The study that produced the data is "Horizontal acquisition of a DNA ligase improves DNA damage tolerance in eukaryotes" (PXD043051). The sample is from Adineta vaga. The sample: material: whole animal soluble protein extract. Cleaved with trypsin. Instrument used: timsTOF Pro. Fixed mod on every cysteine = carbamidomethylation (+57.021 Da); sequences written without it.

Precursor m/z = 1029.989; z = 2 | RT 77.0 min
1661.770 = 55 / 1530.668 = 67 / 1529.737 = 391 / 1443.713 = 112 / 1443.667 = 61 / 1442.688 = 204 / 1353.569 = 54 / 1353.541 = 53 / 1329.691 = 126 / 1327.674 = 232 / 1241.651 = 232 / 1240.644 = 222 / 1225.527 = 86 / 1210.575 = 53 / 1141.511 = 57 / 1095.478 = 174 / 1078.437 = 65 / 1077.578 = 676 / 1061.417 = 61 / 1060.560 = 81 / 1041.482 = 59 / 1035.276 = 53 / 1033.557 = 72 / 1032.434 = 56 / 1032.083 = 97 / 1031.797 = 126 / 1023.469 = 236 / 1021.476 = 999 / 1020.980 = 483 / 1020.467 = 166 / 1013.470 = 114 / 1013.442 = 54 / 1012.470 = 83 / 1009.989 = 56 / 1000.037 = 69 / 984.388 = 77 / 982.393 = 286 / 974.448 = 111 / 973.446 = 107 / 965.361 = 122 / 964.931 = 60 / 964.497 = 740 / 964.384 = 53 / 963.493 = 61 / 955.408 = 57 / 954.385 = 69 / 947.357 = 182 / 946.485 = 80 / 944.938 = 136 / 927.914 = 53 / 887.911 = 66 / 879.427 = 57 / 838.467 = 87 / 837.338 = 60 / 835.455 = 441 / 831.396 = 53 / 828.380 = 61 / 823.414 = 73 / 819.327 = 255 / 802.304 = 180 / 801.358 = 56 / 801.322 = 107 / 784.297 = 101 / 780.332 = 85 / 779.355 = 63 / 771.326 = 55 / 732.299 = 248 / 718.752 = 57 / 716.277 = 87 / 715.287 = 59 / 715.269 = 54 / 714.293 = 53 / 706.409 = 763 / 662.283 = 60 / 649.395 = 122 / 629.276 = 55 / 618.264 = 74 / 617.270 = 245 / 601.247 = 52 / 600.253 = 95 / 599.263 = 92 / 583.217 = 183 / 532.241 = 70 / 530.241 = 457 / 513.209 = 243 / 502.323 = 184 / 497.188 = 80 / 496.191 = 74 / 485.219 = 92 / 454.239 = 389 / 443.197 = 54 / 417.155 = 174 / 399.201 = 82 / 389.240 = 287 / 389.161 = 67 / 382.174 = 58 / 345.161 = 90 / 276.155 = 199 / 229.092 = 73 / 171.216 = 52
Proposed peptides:
1. LGNNMSDSYLEEGFLLEK [99%]
PTMs: none
Formula: C90H139N21O32S
Monoisotopic mass: 2057.9616 Da
Intensity explained: 67%
Bond coverage: 16 of 17
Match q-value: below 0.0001
Neutral mass: 2057.963 Da
Interpreted peaks: 1021.476 (precursor-17^2); 706.409 (y6); 964.497 (y8); 1077.578 (y9); 1020.980 (precursor-18^2); 530.241 (b5); 835.455 (y7); 1529.737 (y13); 389.240 (y3); 982.393 (b9); 819.327 (b8); 732.299 (b7); 617.270 (b6); 513.209 (b5-17); 1327.674 (y11); 1241.651 (y10 13C); 1240.644 (y10); 1442.688 (y12); 276.155 (y2); 502.323 (y4); 802.304 (b8-17); 417.155 (GNNM internal); 1095.478 (b10); 944.938 (y16^2); 649.395 (y5); 965.361 (b9-17); 801.322 (b8-18); 973.446 (y17^2); 600.253 (b6-17); 599.263 (b6-18); 399.201 (b4); 1060.560 (y9-17); 946.485 (y8-18); 229.092 (NN internal); 887.911 (y15^2); 1078.437 (b10-17); 964.931 (y17-17^2); 382.174 (b4-17); 715.269 (b7-17); 1353.569 (b12); 714.293 (b7-18); 964.384 (b9-18)